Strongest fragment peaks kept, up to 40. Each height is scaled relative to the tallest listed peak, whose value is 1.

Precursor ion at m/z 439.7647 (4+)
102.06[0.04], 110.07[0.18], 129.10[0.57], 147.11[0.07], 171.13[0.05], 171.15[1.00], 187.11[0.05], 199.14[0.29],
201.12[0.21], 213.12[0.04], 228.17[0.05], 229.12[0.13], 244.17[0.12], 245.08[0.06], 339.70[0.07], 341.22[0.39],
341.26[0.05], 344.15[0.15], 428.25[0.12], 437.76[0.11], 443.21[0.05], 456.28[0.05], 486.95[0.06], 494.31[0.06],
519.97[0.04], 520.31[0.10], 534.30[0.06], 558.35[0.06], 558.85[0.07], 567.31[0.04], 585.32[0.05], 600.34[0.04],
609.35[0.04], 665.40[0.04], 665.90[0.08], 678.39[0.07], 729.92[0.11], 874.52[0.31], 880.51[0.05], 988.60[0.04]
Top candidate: VVVEDVKIPVHLSPPK
Estimated confidence: secure, 99%
Monoisotopic mass: 1755.0295 Da | Mass error: +0.1 ppm | Matched intensity: 89% | Bond coverage: 11 of 15 | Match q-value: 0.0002 | Neutral mass: 1755.030 Da
Peak assignments:
102.06[0.04] immonium E, 110.07[0.18] immonium H, 129.10[0.57] y1-H2O, 147.11[0.07] y1, 171.13[0.05] ?, 171.15[1.00] a2, 187.11[0.05] ?, 199.14[0.29] b2,
201.12[0.21] internal LS, 213.12[0.04] ?, 228.17[0.05] internal VK, 229.12[0.13] internal VE, 244.17[0.12] y2, 245.08[0.06] internal ED, 339.70[0.07] y6++, 341.22[0.39] y3,
341.26[0.05] internal VKI, 344.15[0.15] internal VED, 428.25[0.12] y4, 437.76[0.11] y8++, 443.21[0.05] internal VVED, 456.28[0.05] internal DVKI, 486.95[0.06] y13+++, 494.31[0.06] y9++,
519.97[0.04] y14+++, 520.31[0.10] ?, 534.30[0.06] internal PVHLS, 558.35[0.06] y10++, 558.85[0.07] y10++ isotope, 567.31[0.04] ?, 585.32[0.05] ?, 600.34[0.04] ?,
609.35[0.04] ?, 665.40[0.04] y12++, 665.90[0.08] ?, 678.39[0.07] y6, 729.92[0.11] y13++, 874.52[0.31] y8, 880.51[0.05] ?, 988.60[0.04] ?

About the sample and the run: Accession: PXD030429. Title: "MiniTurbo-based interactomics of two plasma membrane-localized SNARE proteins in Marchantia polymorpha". This one is from Marchantia polymorpha. Proteolysis was carried out with trypsin. MS instrument: Q Exactive | fragmentation: HCD.